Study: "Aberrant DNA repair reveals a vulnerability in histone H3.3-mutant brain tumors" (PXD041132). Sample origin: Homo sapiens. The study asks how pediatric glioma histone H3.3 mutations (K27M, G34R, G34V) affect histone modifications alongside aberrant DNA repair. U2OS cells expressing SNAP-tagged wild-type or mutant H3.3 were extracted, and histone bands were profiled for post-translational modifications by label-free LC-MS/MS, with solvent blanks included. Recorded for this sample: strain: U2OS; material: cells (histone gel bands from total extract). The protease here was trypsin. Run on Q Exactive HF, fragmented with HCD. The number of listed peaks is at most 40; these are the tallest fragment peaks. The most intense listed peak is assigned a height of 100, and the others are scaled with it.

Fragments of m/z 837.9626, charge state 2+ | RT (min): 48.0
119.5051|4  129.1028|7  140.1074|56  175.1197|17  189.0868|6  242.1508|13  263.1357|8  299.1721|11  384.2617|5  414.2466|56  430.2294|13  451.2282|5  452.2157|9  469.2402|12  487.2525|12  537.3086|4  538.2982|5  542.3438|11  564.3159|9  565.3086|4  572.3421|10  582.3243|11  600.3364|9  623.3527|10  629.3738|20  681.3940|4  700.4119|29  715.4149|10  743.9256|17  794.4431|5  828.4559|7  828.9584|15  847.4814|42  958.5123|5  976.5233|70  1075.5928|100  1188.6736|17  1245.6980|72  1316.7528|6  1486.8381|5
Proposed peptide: STGK(prop)GIVEFASKPAAR
Assignment confidence: 0.90
Modifications: propionylation on K4
Elemental formula: C74H123N21O23
Monoisotopic mass: 1673.9101 Da
Mass error: +0.3 ppm
Share of listed intensity explained: 84%
Order taken from the database: P13-A15
Marked peaks: 175.1197 = y1, 414.2466 = y4, 542.3438 = y5, 629.3738 = y6, 700.4119 = y7, 847.4814 = y8, 976.5233 = y9, 1075.5928 = y10, 538.2982 = y10++, 1188.6736 = y11, 1245.6980 = y12, 623.3527 = y12++, 715.4149 = y13++, 1486.8381 = y14, 743.9256 = y14++, 794.4431 = y15++, 189.0868 = b2, 430.2294 = b4, 487.2525 = b5, 600.3364 = b6, 828.4559 = b8, 958.5123 = y9-H2O, 469.2402 = b5-H2O, 582.3243 = b6-H2O, 681.3940 = b7-H2O, 572.3421 = a6, 828.9584 = parent-H2O++, 242.1508 = internal-GK(prop), 299.1721 = internal-GK(prop)G